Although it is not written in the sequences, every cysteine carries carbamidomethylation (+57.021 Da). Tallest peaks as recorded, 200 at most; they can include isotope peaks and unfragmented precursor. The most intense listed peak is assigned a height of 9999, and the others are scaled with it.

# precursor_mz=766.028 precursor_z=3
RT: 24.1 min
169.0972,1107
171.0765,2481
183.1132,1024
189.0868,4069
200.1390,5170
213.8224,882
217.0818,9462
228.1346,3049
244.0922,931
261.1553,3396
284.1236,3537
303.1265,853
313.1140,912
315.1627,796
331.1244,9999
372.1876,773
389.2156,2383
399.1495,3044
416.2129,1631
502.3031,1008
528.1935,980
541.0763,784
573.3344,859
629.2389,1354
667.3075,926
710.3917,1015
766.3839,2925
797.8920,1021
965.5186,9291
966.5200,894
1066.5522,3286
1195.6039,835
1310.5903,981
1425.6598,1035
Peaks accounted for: b3 (331.1244) | b2 (217.0818) | y9 (965.5186) | internal NL-28 (200.1390) | a2 (189.0868) | internal PAD (284.1236) | y2 (261.1553) | internal NL (228.1346) | internal PADD (399.1495) | y3 (389.2156) | internal NLST (416.2129) | internal PADDET (629.2389) | internal AP (169.0972) | y13 (1425.6598) | y6 (710.3917) | y4 (502.3031) | internal PADDE (528.1935) | internal EN (244.0922) | b3-18 (313.1140) | y9 isotope (966.5200) | y5 (573.3344) | a3 (303.1265) | y11 (1195.6039) | y3-17 (372.1876)
Match: SENLSTAPADDETPSAHAIQNK (prob. 99%)
Calculated monoisotopic mass: 2295.0615 Da
Cleavages seen: 10 of 21
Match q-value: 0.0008
Measured neutral mass: 2295.062 Da
Specificity: one end was not made by the enzyme
Stretches of unproven order: S1-E2, L4-A9, E12-T13, P14-A16, N21-K22

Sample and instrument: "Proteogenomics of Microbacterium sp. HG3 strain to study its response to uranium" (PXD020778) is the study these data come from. The sample analysed here came from Microbacterium sp. Proteolysis: trypsin. Spectra from Q Exactive HF.